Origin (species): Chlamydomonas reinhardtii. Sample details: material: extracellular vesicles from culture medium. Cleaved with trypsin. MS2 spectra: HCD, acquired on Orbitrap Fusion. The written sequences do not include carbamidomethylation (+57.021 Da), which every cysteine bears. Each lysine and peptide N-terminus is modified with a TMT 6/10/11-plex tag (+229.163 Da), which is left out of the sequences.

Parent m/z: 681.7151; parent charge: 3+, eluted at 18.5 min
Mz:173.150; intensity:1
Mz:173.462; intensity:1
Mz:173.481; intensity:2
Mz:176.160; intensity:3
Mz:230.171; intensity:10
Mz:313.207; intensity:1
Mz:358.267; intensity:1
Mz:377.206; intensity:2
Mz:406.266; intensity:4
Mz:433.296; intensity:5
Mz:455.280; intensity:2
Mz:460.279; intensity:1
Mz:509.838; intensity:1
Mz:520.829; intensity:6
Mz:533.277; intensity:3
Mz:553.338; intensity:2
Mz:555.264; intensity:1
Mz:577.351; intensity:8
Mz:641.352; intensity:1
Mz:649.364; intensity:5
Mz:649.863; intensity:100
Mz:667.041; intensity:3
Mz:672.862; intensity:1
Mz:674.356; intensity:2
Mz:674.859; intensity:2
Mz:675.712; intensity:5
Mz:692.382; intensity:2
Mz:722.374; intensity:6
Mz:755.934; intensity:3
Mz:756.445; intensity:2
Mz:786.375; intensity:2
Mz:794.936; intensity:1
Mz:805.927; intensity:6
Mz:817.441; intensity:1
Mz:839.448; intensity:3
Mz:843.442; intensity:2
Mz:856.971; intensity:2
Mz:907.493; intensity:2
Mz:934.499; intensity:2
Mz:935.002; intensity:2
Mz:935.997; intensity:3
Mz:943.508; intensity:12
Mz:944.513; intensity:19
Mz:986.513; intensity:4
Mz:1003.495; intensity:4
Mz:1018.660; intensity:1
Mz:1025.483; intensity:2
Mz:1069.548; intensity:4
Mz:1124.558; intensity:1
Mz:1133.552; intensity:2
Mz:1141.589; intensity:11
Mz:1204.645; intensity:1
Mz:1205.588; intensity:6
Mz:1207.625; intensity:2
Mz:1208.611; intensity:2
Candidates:
1. TSDNAVADKIDGK and a sodium ion in place of a proton (+21.982 Da), position not fixed by the fragments (very low, 35%)
Neutral mass: 2042.123 Da
Explained peaks: 230.171 tag ion; 358.267 y1-H2O+; 433.296 y2+; 509.838 y5++; 533.277 b3+; 675.712 precursor-H2O+++; 755.934 y10++; 805.927 b11++; 817.441 b6+; 856.971 y12++; 1018.660 y5+; 1025.483 b8+